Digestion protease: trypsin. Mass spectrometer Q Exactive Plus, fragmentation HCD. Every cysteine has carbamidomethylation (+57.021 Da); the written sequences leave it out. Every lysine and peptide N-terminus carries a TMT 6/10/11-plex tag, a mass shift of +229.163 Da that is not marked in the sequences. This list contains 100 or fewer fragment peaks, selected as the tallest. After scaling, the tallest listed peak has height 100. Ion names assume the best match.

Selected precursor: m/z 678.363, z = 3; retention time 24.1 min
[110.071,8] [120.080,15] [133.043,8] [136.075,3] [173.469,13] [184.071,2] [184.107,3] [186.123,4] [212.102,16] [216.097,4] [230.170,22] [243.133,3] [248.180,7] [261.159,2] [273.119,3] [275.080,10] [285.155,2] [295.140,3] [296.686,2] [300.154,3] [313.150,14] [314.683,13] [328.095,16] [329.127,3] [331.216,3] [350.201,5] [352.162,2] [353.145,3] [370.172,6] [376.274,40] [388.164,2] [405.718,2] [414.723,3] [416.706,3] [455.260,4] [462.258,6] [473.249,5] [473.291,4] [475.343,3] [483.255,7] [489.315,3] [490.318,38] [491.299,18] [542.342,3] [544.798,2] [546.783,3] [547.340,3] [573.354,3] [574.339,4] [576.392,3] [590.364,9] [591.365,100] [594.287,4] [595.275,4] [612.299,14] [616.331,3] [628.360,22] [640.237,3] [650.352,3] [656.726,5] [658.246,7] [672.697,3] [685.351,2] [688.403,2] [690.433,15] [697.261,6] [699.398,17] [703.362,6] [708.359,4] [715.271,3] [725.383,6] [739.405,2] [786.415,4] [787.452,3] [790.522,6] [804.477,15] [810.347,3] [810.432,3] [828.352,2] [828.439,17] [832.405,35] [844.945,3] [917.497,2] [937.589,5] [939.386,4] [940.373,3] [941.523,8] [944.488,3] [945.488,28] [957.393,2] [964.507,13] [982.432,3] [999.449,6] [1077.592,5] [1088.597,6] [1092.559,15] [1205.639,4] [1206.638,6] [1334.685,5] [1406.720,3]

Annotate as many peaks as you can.
immonium H (110.071) | immonium F (120.080) | tag ion (230.170) | y3²⁺ (314.683) | b1 (331.216) | y4²⁺ (350.201) | y1 (376.274) | y5-H2O²⁺ (405.718) | y5²⁺ (414.723) | b2 (462.258) | y2-H2O (473.291) | y2 (491.299) | y7²⁺ (544.798) | b4 (616.331) | y3 (628.360) | b5-H2O (685.351) | y4 (699.398) | b5 (703.362) | y12²⁺ (786.415) | y5-H2O (810.432) | y5 (828.439) | b6 (832.405) | a7 (917.497) | y6 (941.523) | b7 (945.488) | y7 (1088.597) | b8 (1092.559) | b9 (1205.639) | b9 isotope (1206.638) | b10 (1334.685)

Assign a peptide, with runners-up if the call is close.
1. TMPGSEIFLEAHDK [0.99]

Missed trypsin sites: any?
No.

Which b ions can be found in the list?
b1, b2, b4, b5, b6, b7, b8, b9 and b10.

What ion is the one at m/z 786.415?
Peak at m/z 786.415, assigned y12²⁺: the last 12 residues (PGSEIFLEAHDK), charge 2+.

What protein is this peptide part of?
F-box domain-containing protein (CTHT_0046600, G0S9P2, Chaetomium thermophilum), residues 380 to 393.